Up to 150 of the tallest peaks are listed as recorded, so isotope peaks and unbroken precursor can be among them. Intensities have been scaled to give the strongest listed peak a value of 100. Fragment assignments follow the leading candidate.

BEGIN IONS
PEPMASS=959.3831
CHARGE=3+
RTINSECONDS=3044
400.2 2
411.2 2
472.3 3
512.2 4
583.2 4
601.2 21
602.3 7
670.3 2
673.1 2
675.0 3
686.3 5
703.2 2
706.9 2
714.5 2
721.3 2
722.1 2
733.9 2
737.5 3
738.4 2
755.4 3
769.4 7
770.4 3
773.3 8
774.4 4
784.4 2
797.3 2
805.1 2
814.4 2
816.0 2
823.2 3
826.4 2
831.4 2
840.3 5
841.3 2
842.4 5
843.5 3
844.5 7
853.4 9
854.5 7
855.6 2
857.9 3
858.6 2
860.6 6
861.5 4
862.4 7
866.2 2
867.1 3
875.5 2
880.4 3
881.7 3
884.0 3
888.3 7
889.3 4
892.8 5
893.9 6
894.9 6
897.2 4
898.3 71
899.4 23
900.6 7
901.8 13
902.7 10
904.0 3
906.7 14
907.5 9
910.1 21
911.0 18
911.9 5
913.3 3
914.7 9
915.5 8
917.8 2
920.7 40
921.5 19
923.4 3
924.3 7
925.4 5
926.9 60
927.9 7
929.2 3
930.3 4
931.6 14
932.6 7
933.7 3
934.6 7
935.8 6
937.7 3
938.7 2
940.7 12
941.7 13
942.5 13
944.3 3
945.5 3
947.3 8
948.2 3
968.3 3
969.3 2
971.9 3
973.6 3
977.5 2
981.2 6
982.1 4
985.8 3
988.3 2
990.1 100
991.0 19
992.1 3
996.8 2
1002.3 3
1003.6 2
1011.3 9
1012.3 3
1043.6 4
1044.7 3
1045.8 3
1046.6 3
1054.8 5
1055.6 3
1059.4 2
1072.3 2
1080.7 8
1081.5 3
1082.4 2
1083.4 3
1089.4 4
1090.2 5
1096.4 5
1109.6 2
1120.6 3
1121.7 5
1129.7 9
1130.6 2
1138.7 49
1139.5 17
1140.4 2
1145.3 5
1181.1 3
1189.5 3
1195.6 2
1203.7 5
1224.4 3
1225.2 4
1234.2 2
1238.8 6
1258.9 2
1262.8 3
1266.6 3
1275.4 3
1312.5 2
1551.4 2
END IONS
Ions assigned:
y3 411.2
y7 773.3
y9 931.6
y10 1002.3
y11 1059.4
y19++ 941.7
y20++ 990.1
y23++ 1138.7
b5 472.3
b6 601.2
b8 769.4
b9 898.3
y4-H3PO4 400.2
parent-H3PO4+++ 926.9
b6 iso1 602.3
b8 iso1 770.4
y7 iso1 774.4
b9 iso1 899.4
y9 iso1 932.6
Peptide call: EAAEAEPAEPS(+79.97)SPAAEAEGASASSTSS(+79.97)PK (long shot); EAAEAEPAEPSS(+79.97)PAAEAEGASASSTSS(+79.97)PK (long shot); EAAEAEPAEPS(+79.97)SPAAEAEGASASSTS(+79.97)SPK (long shot); EAAEAEPAEPSS(+79.97)PAAEAEGASASSTS(+79.97)SPK (long shot)
Precursor neutral mass: 2875.127 Da

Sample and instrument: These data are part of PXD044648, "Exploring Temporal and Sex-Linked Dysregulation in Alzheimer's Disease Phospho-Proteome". Sample origin: Mus musculus. Recorded for this sample: material: hippocampus; time: 9 months of age; extract: TiO2-enriched phosphopeptides. The sample was digested using trypsin. Mass spectrometer LTQ Orbitrap Elite, fragmentation CID. Low-resolution MS/MS; allow 0.5 m/z on fragment masses.